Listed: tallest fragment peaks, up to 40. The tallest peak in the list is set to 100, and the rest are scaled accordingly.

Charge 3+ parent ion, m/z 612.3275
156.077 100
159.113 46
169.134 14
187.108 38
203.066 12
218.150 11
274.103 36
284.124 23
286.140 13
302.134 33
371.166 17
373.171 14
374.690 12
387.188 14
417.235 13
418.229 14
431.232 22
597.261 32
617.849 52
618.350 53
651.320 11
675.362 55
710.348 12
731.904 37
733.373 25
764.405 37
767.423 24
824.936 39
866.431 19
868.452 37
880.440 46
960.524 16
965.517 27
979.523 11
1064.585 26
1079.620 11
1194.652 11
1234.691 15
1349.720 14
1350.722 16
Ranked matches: {"VSDALDGLVVRLPESQH": 0.99}
Modified residues: none | Mass error: +1.2 ppm | Cleavages seen: 12 of 16 | Neutral mass: 1833.961 Da
Ions assigned:
156.077 100 y(1)
159.113 46 a(2)
169.134 14 ?
187.108 38 b(2)
203.066 12 SD internal
218.150 11 ?
274.103 36 SDA internal
284.124 23 b(3)-H2O
286.140 13 LDG internal
302.134 33 b(3)
371.166 17 y(3)
373.171 14 b(4)
374.690 12 ?
387.188 14 SDAL internal
417.235 13 ?
418.229 14 ?
431.232 22 ?
597.261 32 y(5)
617.849 52 y(11)++
618.350 53 y(11)++ 13C
651.320 11 ?
675.362 55 y(12)++
710.348 12 y(6)
731.904 37 y(13)++
733.373 25 ?
764.405 37 ?
767.423 24 y(14)++
824.936 39 y(15)++
866.431 19 ?
868.452 37 y(16)++
880.440 46 ?
960.524 16 ?
965.517 27 y(8)
979.523 11 ?
1064.585 26 y(9)
1079.620 11 ?
1194.652 11 ?
1234.691 15 y(11)
1349.720 14 y(12)
1350.722 16 y(12) 13C

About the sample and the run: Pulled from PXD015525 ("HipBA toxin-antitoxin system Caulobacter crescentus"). Sample species: Caulobacter vibrioides NA1000. Experimental condition: strain: NA1000; material: cells; genotype: wild type; time: exponential phase; medium: PYE; extract: SCX fraction, IMAC phosphopeptide enrichment. Enzymatic digestion was performed using trypsin. Acquired on Q Exactive with HCD.